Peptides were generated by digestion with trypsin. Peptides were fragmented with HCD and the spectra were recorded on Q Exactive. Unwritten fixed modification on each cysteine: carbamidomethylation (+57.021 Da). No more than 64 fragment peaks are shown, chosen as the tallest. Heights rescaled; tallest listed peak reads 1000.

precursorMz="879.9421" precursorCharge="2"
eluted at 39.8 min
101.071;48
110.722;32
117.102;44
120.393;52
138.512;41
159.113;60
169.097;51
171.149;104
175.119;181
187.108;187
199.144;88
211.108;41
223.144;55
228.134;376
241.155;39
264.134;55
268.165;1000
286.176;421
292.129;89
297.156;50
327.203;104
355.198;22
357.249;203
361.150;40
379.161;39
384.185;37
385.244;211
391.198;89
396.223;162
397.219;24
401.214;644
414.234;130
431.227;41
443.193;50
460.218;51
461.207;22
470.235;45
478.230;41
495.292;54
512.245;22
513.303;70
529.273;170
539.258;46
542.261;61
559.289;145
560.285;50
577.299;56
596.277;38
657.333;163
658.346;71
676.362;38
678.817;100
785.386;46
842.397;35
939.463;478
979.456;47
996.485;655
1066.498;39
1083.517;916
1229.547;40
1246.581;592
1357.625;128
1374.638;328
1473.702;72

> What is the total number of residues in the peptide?
Its length is 16 residues.

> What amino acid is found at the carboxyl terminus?
The residue is arginine (R).

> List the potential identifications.
VSVVQYSGPGQQQPER (confidence 0.99)

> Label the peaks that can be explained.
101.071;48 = imm Q
110.722;32 = n/a
117.102;44 = n/a
120.393;52 = n/a
138.512;41 = n/a
159.113;60 = a2
169.097;51 = b2-H2O
171.149;104 = internal-VV-CO
175.119;181 = y1
187.108;187 = b2
199.144;88 = internal-VV
211.108;41 = n/a
223.144;55 = n/a
228.134;376 = internal-VQ
241.155;39 = n/a
264.134;55 = internal-QY-CO
268.165;1000 = b3-H2O
286.176;421 = b3
292.129;89 = internal-QY
297.156;50 = n/a
327.203;104 = internal-VVQ
355.198;22 = n/a
357.249;203 = a4
361.150;40 = internal-QYS-H2O
379.161;39 = internal-QYS
384.185;37 = y3-NH3
385.244;211 = b4
391.198;89 = internal-VQY
396.223;162 = n/a
397.219;24 = n/a
401.214;644 = y3
414.234;130 = internal-SVVQ
431.227;41 = n/a
443.193;50 = n/a
460.218;51 = n/a
461.207;22 = n/a
470.235;45 = y8++
478.230;41 = internal-VQYS
495.292;54 = b5-H2O
512.245;22 = y4-NH3
513.303;70 = b5
529.273;170 = y4
539.258;46 = internal-PGQQQ
542.261;61 = y10++
559.289;145 = n/a
560.285;50 = n/a
577.299;56 = n/a
596.277;38 = n/a
657.333;163 = y5
658.346;71 = n/a
676.362;38 = b6
678.817;100 = y12-H2O++
785.386;46 = y6
842.397;35 = n/a
939.463;478 = y8
979.456;47 = y9-NH3
996.485;655 = y9
1066.498;39 = y10-NH3
1083.517;916 = y10
1229.547;40 = y11-NH3
1246.581;592 = y11
1357.625;128 = n/a
1374.638;328 = y12
1473.702;72 = y13

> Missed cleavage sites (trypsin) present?
No missed sites.

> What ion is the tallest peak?
The peak at m/z 268.165 is assigned to b3-H2O, which represents the first 3 residues (VSV), charge 1+ after loss of water.